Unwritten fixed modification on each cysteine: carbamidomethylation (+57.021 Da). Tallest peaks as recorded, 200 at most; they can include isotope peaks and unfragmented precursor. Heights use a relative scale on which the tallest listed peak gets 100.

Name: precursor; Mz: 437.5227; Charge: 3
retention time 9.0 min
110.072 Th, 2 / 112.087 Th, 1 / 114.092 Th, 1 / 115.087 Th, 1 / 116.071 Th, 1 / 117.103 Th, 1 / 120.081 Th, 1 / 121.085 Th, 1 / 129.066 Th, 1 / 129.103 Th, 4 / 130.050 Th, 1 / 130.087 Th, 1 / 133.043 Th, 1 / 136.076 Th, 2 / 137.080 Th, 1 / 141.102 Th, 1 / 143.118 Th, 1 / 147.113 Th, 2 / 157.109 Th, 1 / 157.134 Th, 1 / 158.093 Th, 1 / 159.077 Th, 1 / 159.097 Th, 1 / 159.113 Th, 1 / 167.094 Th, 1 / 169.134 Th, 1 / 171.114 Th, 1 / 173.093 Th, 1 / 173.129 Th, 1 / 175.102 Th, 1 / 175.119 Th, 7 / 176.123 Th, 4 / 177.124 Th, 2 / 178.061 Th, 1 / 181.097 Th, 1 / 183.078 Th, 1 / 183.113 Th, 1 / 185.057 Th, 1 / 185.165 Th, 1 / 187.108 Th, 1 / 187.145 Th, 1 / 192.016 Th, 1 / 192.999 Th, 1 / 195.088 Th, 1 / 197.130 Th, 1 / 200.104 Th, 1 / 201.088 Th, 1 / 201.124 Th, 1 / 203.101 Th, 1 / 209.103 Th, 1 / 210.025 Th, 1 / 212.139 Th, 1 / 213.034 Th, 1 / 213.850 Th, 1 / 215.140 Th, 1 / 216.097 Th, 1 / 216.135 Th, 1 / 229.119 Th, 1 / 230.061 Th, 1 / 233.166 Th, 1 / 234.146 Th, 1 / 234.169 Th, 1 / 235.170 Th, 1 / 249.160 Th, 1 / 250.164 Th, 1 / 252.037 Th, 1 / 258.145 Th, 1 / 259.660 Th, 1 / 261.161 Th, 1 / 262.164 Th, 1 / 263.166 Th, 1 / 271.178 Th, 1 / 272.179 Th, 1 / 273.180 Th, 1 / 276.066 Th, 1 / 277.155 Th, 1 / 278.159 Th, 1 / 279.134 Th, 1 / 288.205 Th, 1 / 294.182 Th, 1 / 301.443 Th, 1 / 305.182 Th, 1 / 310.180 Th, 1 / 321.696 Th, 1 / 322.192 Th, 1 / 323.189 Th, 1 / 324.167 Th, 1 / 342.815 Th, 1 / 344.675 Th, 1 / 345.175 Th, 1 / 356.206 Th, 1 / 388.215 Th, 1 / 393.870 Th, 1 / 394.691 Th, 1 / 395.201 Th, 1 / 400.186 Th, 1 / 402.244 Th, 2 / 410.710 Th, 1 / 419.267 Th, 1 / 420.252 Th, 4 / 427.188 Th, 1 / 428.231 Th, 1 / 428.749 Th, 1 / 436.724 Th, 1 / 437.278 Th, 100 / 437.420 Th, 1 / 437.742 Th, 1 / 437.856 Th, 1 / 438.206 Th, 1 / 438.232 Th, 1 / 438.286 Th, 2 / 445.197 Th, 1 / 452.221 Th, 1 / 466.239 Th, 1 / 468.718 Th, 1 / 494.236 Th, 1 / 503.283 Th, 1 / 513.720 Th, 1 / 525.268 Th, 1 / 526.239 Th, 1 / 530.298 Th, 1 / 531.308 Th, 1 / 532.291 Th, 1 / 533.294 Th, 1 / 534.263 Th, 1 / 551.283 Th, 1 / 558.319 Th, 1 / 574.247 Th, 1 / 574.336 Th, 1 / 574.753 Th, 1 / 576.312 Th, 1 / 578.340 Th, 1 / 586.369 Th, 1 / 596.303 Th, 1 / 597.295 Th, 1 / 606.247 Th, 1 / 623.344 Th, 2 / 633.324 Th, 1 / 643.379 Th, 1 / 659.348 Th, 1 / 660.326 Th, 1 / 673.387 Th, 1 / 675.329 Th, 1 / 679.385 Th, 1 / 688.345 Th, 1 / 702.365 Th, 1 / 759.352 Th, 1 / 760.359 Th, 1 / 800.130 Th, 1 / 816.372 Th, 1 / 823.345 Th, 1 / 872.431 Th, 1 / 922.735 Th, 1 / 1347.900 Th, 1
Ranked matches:
#1 VCDLM(diox)AHM(ox)ASK (0.40)
Measured neutral mass: 1309.546 Da
Identified fragments: 147.113 -> y1, 234.146 -> y2, 305.182 -> y3, 452.221 -> y4, 823.345 -> y7, 468.718 -> y8^2+, 606.247 -> y10^2+, 129.103 -> y1-18, 130.087 -> y1-17, 216.135 -> y2-18, 759.352 -> y7-64, 872.431 -> y8-64, 574.247 -> y10-64^2+, 110.072 -> imm(H), 133.043 -> imm(C(cam)), 574.753 -> y10-64^2+ M+1, 760.359 -> y7-64 M+1

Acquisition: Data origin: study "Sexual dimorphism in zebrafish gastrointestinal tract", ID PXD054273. The biological material was derived from Danio rerio. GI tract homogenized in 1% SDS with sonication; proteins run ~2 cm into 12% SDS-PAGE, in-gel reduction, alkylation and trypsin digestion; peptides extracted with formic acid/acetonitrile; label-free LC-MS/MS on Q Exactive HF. The protein sample was treated with trypsin for digestion. The measurements used Q Exactive HF as the mass spectrometer and HCD for fragmentation.